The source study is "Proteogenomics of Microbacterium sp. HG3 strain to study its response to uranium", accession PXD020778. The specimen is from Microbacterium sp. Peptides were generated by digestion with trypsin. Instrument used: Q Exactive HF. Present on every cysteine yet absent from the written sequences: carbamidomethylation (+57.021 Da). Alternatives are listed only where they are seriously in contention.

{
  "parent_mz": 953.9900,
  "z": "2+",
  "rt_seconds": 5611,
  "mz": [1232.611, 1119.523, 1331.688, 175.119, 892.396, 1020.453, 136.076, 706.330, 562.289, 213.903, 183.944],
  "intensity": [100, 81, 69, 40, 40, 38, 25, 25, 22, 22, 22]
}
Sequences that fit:
1) LGLEYVIVQADAGAMGGSR (0.90)
Elemental formula: C82H135N23O27S | Theoretical neutral mass: 1905.9618 Da | Mass error: +1.9 ppm | Share of listed intensity explained: 86% | Bonds covered: 7 of 18 | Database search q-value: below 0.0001 | Observed mass: 1905.965 Da | Stretches of unproven order: L1-Y5, A10-D11, A12-S18
Fragment ions:
* 175.119 = y1 +R
* 706.330 = y8
* 892.396 = y10 +AD
* 1020.453 = y11 +Q
* 1119.523 = y12 +V
* 1232.611 = y13 +I
* 1331.688 = y14 +V
* 136.076 = imm(Y)